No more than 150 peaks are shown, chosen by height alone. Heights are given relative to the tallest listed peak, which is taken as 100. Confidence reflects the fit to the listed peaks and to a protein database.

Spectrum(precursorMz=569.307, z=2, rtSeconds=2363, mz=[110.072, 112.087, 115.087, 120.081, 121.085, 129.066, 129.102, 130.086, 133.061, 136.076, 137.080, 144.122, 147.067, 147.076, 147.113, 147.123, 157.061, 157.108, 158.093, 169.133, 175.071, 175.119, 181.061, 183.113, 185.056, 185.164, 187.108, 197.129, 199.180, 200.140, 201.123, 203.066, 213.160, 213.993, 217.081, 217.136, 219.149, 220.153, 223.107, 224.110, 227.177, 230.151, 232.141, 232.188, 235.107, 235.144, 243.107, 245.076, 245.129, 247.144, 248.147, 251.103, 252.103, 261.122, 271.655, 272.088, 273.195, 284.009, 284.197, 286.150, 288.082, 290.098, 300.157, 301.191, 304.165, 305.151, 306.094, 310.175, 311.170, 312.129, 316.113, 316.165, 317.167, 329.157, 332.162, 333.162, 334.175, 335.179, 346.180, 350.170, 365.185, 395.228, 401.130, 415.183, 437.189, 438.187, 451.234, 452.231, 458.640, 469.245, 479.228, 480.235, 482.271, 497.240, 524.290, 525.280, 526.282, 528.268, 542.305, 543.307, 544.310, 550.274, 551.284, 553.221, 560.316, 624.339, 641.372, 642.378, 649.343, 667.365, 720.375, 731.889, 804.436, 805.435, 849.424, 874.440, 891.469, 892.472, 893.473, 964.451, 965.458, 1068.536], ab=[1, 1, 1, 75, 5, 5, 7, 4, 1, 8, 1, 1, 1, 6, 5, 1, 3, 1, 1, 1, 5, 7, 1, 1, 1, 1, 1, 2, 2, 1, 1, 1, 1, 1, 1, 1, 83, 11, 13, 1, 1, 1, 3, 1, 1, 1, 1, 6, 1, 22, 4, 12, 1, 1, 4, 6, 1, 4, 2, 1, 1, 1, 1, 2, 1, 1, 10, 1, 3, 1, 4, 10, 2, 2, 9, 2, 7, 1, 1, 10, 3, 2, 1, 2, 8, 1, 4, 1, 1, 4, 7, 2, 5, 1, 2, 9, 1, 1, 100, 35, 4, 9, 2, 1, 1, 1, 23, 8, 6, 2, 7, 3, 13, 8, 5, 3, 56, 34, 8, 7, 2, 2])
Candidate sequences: {"FVSYVPVNGR": "99%"}
PTMs: none
Molecular formula: C53H80N14O14
Monoisotopic mass: 1136.5978 Da
From protein: Ubiquitin carboxyl-terminal hydrolase isozyme L5 (UCHL5, Q9Y5K5)
Protein positions: 165-174
Species: Homo sapiens
Order not shown by the fragments: F1-V2, P6-V7
Assignments:
- y1 +R, 175.119
- y2 +G, 232.141
- y3 +N, 346.180
- y5 +PV, 542.305
- y5^2+, 271.655
- y6 +V, 641.372
- y7 +Y, 804.436
- y8 +S, 891.469
- b2 +FV, 247.144
- b3 +S, 334.175
- b4 +Y, 497.240
- y1-18, 157.108
- y1-17, 158.093
- y3-17, 329.157
- y5-17, 525.280
- y8-17, 874.440
- b3-18, 316.165
- b4-18, 479.228
- a2, 219.149
- a4, 469.245
- int VP-28, 169.133
- int VS, 187.108
- int VP, 197.129
- int SY-28, 223.107
- int SY, 251.103
- int PVN, 311.170
- int VSY-18, 332.162
- int VSY, 350.170
- R-17 immonium, 112.087
- F immonium, 120.081
- Y immonium, 136.076
- F immonium isotope, 121.085
- Y immonium isotope, 137.080
- a2 isotope, 220.153
- int SY-28 isotope, 224.110
- b2 isotope, 248.147
- b3-18 isotope, 317.167
- int VSY-18 isotope, 333.162
- b3 isotope, 335.179
- b4-18 isotope, 480.235
- y5-17 isotope, 526.282
- y5 isotope, 543.307
- y5 2nd isotope, 544.310
- y6 isotope, 642.378
- y7 isotope, 805.435
- y8 isotope, 892.472
- y8 2nd isotope, 893.473

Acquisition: The specimen is from Homo sapiens. These are HCD spectra.